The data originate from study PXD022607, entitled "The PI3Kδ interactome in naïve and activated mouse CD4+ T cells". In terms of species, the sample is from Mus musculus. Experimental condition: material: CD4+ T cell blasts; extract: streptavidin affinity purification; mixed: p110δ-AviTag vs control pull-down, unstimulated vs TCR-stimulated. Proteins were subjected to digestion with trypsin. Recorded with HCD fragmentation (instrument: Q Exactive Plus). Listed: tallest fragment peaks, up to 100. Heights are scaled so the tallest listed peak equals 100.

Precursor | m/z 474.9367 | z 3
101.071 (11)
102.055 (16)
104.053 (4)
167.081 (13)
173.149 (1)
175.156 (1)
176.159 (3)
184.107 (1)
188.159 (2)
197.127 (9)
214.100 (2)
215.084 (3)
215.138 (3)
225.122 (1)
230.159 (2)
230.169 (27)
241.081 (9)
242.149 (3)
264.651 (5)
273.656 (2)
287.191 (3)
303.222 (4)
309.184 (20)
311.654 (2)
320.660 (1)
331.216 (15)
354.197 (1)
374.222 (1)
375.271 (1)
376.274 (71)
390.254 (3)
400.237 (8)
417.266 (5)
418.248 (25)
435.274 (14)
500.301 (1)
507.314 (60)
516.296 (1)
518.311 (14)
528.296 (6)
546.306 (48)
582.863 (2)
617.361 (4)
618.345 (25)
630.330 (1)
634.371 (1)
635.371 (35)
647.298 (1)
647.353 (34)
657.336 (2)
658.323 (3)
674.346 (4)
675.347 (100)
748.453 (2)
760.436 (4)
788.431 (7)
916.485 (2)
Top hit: [+229.1629]-TSQEIQMK[+229.1629]
P(correct): 50%
Other possibilities: [+229.1629]-TSQELQMK[+229.1629] (confidence 50%)
Mass alone cannot separate the I and L versions.
Identified fragments for the first candidate:
101.071 → immonium Q
102.055 → immonium E
104.053 → immonium M
230.169 → tag ion
242.149 → int(IQ)
303.222 → a(1)
331.216 → b(1)
376.274 → y(1)
390.254 → a(2)
400.237 → b(2)-H2O
418.248 → b(2)
507.314 → y(2)
518.311 → a(3)
528.296 → b(3)-H2O
546.306 → b(3)
617.361 → y(3)-H2O
618.345 → y(3)-NH3
635.371 → y(3)
647.353 → a(4)
657.336 → b(4)-H2O
658.323 → b(4)-NH3
675.347 → b(4)
748.453 → y(4)
760.436 → a(5)
788.431 → b(5)
916.485 → b(6)